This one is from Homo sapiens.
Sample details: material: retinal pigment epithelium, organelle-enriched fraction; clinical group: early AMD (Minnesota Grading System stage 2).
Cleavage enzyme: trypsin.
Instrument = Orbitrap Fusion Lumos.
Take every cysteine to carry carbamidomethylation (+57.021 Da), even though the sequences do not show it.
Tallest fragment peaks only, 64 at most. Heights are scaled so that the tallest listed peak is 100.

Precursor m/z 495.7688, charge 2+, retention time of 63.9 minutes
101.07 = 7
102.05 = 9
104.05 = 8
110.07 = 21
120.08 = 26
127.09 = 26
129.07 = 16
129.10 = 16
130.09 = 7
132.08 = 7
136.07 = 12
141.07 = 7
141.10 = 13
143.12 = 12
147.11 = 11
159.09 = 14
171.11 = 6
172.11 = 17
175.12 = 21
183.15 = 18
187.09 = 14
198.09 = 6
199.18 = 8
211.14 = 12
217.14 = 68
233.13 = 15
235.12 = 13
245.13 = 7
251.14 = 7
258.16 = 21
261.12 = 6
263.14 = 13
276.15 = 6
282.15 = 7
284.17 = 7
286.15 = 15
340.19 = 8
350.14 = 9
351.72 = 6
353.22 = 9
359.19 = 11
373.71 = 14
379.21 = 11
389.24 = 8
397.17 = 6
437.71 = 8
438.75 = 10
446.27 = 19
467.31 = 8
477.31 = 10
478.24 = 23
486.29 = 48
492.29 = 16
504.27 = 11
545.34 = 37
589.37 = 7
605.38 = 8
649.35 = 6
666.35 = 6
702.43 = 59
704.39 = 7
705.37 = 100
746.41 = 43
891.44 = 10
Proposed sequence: MIPYPLEK
Est. probability: 99%
Mods: none
Formula: C47H75N9O12S
Monoisotopic mass: 989.5256 Da
Precursor error: -2.6 ppm
Bonds covered: 5 of 7
Neutral mass: 989.523 Da
Ion assignments: 147.11 -> y_1 | 276.15 -> y_2 | 486.29 -> y_4 | 649.35 -> y_5 | 746.41 -> y_6 | 373.71 -> y_6^2 | 245.13 -> b_2 | 129.10 -> y_1-H2O | 130.09 -> y_1-NH3 | 217.14 -> a_2 | 340.19 -> internal-PLE | 102.05 -> imm E | 104.05 -> imm M | 136.07 -> imm Y
Likely also present: VWCVASLR (2+), giving 175.12 -> y_1 | 286.15 -> b_2 | 446.27 -> y_4 | 545.34 -> y_5 | 705.37 -> y_6 | 891.44 -> y_7